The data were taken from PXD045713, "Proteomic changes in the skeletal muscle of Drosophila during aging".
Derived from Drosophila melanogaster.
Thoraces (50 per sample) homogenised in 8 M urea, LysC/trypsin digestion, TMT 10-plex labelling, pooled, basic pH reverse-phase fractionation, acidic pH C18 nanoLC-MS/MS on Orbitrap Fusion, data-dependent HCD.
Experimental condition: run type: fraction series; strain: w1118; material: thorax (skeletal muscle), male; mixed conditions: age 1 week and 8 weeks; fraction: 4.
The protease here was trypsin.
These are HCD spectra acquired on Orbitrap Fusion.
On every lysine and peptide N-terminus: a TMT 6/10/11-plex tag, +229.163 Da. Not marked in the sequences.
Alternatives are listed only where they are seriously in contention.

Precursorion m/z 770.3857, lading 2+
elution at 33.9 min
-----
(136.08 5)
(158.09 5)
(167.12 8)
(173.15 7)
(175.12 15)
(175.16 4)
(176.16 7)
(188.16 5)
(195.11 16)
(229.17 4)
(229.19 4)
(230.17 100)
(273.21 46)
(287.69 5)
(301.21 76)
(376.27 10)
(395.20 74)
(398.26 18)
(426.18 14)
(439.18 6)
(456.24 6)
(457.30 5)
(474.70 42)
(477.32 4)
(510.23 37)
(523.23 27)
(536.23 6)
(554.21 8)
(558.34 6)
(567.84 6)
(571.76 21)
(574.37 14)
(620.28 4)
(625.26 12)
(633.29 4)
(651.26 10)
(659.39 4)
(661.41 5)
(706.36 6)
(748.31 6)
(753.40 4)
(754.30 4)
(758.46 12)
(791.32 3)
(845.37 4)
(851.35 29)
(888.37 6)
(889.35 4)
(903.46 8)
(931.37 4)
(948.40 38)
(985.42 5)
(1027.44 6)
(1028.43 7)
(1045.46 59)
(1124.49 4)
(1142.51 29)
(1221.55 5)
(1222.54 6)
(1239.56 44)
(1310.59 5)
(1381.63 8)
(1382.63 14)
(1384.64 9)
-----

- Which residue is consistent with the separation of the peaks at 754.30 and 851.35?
  The separation is 97.05, consistent with proline (P) at residue mass 97.05.

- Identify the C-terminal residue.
  Arginine (R).

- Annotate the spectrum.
  175.12  y1
395.20  y3
510.23  y4
625.26  y5
754.30  y6
851.35  y7
426.18  y7 2+
948.40  y8
474.70  y8 2+
1045.46  y9
523.23  y9 2+
1142.51  y10
571.76  y10 2+
1239.56  y11
620.28  y11 2+
301.21  b1
398.26  b2
158.09  y1-NH3
931.37  y8-NH3
1027.44  y9-H2O
1028.43  y9-NH3
1124.49  y10-H2O
1221.55  y11-H2O
1222.54  y11-NH3
273.21  a1
167.12  int(PP-CO)
195.11  int(PP)
439.18  int(PPED)
536.23  int(PPPED)
554.21  int(PPEDD)
633.29  int(PPPPED)
651.26  int(PPPEDD)
136.08  Imm-Y
230.17  cleaved tag

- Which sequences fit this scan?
  APPPPPEDDGYR
Estimated confidence: 99%